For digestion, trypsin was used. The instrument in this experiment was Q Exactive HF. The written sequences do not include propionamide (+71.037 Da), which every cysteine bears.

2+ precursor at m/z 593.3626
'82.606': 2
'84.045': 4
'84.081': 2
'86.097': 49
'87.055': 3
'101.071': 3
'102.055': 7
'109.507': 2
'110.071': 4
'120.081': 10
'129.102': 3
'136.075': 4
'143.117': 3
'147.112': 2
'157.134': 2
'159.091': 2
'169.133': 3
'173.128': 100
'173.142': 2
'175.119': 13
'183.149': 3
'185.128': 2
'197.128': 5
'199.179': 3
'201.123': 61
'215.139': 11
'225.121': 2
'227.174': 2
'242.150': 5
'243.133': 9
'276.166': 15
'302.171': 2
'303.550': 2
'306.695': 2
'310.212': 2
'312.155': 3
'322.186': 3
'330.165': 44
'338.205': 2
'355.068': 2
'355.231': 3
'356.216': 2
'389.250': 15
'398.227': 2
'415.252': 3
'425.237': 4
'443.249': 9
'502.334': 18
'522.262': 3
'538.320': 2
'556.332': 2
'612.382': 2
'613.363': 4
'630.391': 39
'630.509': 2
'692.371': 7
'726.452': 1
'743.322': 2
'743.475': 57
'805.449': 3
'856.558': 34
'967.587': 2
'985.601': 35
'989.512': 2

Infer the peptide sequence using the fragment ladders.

The neutral mass is 1184.711 Da for the 2+ precursor at m/z 593.3626.

The y series is read from the C-terminus and starts from water plus a proton (19.018):
y1 175.119: +156.101 = R
y2 276.166: +101.047 = T
y3 389.250: +113.084 = L/I
y4 502.334: +113.084 = L/I
y5 630.391: +128.057 = Q
y6 743.475: +113.084 = L/I
y7 856.558: +113.083 = L/I
y8 985.601: +129.043 = E
Taking the last y ion from MH+ leaves 200.12 = a gap that could be L/I + S, or T + V

The b ladder begins at 1.007 (a proton) and is read from the N-terminus:
b2 201.123: +200.116 = a gap that could be L/I + S, or T + V
b3 330.165: +129.042 = E
b4 443.249: +113.084 = L/I
b5 556.332: +113.083 = L/I

What the steps support is <200.116>ELLQLLTR; they leave the rest open. Each L may be isoleucine.

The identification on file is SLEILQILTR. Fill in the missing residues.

The gap of 200.116 is SL, calculated 200.116.
Calculated mass 1184.713 Da; observed 1184.711 Da.

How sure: 0.99
Matched peaks: Imm-E-H2O 84.05, Imm-L/I 86.10, Imm-Q 101.07, Imm-E 102.06, a2 173.13, y1 175.12, int LT-H2O 197.13, int IL-CO 199.18, b2 201.12, int LT 215.14, int LE-H2O 225.12, int IL 227.17, int LQ 242.15, int LE 243.13, y2 276.17, a3 302.17, y5-H2O++ 306.70, b3-H2O 312.16, b3 330.17, int LEI-H2O 338.21, int ILQ 355.23, int LEI 356.22, y3 389.25, a4 415.25, b4-H2O 425.24, b4 443.25, y4 502.33, b5-H2O 538.32, b5 556.33, y5-H2O 612.38, y5-NH3 613.36, y5 630.39, y6-NH3 726.45, y6 743.48, y7 856.56, y8-H2O 967.59, y8 985.60